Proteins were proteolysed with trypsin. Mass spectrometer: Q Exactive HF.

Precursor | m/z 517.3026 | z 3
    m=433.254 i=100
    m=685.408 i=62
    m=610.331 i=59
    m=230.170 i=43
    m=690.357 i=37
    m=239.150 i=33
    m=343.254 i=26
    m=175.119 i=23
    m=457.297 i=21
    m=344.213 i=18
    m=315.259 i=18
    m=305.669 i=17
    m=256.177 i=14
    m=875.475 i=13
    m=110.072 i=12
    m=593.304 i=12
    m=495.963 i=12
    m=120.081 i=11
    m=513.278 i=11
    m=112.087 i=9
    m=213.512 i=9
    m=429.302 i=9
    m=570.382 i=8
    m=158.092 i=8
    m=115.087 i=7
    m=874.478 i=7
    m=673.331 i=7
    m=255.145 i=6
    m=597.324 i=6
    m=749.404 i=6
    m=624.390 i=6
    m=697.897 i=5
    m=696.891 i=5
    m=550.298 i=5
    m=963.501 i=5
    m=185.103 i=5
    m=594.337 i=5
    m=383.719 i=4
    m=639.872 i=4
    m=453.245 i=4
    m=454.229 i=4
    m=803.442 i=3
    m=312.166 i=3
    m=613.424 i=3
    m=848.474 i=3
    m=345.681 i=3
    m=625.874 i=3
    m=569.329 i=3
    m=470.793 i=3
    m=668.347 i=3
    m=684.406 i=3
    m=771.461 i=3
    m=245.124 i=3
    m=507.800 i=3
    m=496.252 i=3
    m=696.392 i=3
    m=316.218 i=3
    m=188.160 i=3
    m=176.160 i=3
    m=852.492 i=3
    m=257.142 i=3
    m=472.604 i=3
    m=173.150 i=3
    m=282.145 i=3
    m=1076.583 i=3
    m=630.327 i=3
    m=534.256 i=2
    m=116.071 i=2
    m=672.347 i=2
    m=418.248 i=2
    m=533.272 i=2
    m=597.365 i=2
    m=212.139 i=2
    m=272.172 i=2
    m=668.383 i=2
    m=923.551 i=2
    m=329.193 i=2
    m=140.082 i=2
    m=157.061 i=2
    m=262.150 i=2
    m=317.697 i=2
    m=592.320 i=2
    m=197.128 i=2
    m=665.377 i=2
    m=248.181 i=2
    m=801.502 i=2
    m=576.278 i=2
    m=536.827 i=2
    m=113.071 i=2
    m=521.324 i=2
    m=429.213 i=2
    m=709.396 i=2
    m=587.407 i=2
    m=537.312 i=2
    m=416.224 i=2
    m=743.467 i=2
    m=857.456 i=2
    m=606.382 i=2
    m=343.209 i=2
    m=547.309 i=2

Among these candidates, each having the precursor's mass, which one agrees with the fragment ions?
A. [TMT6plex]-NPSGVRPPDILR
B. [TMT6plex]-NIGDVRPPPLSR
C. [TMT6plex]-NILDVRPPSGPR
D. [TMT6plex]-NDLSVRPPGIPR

Best fit: C
b and y ion matches: 2 for A, 5 for B, 17 for C and 4 for D.

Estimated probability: 0.99
Fragment matches: {"y1": 175.12, "y2": 272.17, "y3": 329.19, "y4": 416.22, "y5": 513.28, "y5^2+": 257.14, "y6": 610.33, "y6^2+": 305.67, "y7^2+": 383.72, "y8^2+": 433.25, "y10^2+": 547.31, "b1": 344.21, "b2": 457.30, "b3": 570.38, "b4": 685.41, "b6^2+": 470.79, "b10^2+": 639.87, "y1-17": 158.09, "y2-17": 255.15, "y3-17": 312.17, "y5-17": 496.25, "y6-18": 592.32, "y6-17": 593.30, "y7-17": 749.40, "y8-17": 848.47, "y9-17": 963.50, "y10-17": 1076.58, "b4-17": 668.38, "b6-17": 923.55, "a1": 316.22, "a2": 429.30, "VR internal": 256.18, "PPS internal": 282.15, "imm. R-17": 112.09, "tag ion": 230.17}